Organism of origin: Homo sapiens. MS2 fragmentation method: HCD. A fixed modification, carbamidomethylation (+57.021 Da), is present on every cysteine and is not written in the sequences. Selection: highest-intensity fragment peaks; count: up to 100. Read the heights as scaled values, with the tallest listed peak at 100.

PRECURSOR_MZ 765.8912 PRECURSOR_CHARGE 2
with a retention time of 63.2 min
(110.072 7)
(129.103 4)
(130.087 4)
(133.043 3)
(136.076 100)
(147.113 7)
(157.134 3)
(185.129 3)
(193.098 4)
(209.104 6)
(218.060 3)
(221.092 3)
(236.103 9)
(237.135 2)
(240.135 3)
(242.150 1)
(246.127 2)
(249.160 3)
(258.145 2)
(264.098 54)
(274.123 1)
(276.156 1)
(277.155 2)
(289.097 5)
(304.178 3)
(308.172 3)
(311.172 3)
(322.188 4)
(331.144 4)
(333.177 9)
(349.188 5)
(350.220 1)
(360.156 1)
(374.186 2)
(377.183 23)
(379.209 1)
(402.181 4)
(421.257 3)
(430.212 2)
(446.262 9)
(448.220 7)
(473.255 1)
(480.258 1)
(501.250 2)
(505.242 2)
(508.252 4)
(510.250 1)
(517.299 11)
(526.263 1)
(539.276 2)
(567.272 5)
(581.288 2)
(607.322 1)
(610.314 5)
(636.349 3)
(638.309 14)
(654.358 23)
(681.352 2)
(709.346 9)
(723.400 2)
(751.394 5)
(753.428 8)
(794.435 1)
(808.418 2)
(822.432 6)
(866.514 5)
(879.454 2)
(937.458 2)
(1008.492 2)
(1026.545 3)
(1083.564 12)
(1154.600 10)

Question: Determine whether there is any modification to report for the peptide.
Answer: Yes. Modification list: carbamylation on the N-terminus.

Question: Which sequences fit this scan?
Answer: [Carbamyl]-GYLAGCLVHALGEK [99%]

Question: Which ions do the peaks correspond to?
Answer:
mz,ion
136.08,imm Y
264.10,b2+
377.18,b3+
654.36,y6+
1083.56,y10+
517.30,y5+
1154.60,y11+
236.10,a2+
333.18,y3+
446.26,y4+
753.43,y7+
147.11,y1+
110.07,imm H
448.22,b4+
209.10,int HA
349.19,a3+
289.10,int AGC
866.51,y8+
130.09,y1-NH3+
129.10,y1-H2O+
331.14,int GCL
402.18,int LAGC
322.19,int HAL
249.16,int YL-CO
308.17,int VHA
157.13,int LA-CO
1026.55,y9+
218.06,int GC
421.26,int LVHA
636.35,y6-H2O+
185.13,int LA
133.04,imm C(cam)
505.24,b5+
258.15,y2-H2O+
237.14,int VH
246.13,int CL-CO
277.16,int YL
430.21,b4-H2O+
242.15,int LAG
350.22,int LVH
379.21,int HALG
510.25,int CLVH
274.12,int CL
276.16,y2+

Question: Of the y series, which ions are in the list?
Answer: y1, y2, y3, y4, y5, y6, y7, y8, y9, y10 and y11.

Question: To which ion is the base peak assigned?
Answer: The peak at m/z 136.076 is the ion imm Y, which here means the immonium ion of tyrosine.

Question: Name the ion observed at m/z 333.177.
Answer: The ion y3+ accounts for m/z 333.177: the last 3 residues (GEK), charge 1+.